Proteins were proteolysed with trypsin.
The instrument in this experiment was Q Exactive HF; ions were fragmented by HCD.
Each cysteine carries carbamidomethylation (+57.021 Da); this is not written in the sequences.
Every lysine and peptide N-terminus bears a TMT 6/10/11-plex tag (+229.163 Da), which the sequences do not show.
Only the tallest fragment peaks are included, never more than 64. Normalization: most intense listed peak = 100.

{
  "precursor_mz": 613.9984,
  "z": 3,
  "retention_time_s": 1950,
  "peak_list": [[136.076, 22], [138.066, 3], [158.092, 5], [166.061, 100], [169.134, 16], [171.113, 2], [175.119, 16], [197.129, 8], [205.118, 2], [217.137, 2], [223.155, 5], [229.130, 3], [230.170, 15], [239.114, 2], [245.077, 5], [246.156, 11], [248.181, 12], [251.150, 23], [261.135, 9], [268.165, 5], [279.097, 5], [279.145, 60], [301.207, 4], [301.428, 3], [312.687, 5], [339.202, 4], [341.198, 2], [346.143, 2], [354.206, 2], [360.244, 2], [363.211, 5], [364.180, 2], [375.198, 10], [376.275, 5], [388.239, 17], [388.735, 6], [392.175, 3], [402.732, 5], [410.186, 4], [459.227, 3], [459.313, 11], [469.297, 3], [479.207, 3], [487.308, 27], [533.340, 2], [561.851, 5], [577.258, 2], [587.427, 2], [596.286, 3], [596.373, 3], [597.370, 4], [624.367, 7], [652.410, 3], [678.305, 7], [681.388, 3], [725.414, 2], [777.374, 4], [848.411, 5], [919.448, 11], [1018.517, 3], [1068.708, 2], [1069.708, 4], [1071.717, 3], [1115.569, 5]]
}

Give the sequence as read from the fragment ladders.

Precursor record: m/z 613.9984 | charge 3+ | neutral mass 1838.973 Da.

For the y series, read from the C-terminus and start from water plus a proton (19.018):
y1 175.119: +156.101 = R
y2 246.156: +71.037 = A
y3 375.198: +129.042 = E
y5 577.258: +202.060 = possibly A + M, or D + S (order not shown)
y6 678.305: +101.047 = T
y7 777.374: +99.069 = V
y8 848.411: +71.037 = A
y9 919.448: +71.037 = A
y10 1018.517: +99.069 = V
y11 1115.569: +97.052 = P
From the last y ion up to MH+: 724.41 = a gap, left open

The b series is read from the N-terminus and starts from a proton (1.007):
b1 301.207: +300.200 = A with the terminal +229.16
b2 388.239: +87.032 = S
b3 487.308: +99.069 = V
b4 624.367: +137.059 = H
b5 725.414: +101.047 = T

What the steps support is ASVHTPVAAVT[gap 202.060]EAR; they leave the rest open.

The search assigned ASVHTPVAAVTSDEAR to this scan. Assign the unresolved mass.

SD weighs 202.059, for the gap of 202.060.
Calculated mass 1838.969 Da; observed 1838.973 Da.

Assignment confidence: near certain
Assignments: {"487.308": "b3", "388.239": "b2", "175.119": "y1", "230.170": "intact tag", "919.448": "y9", "459.313": "a3", "246.156": "y2", "375.198": "y3", "624.367": "b4", "678.305": "y6", "268.165": "internal PVA", "402.732": "b6-18(2+)", "1115.569": "y11", "363.211": "b5(2+)", "158.092": "y1-17", "848.411": "y8", "312.687": "b4(2+)", "777.374": "y7", "339.202": "internal PVAA", "301.207": "b1", "1018.517": "y10", "229.130": "y2-17", "596.373": "a4", "469.297": "b3-18", "725.414": "b5", "577.258": "y5", "360.244": "a2", "354.206": "b5-18(2+)"}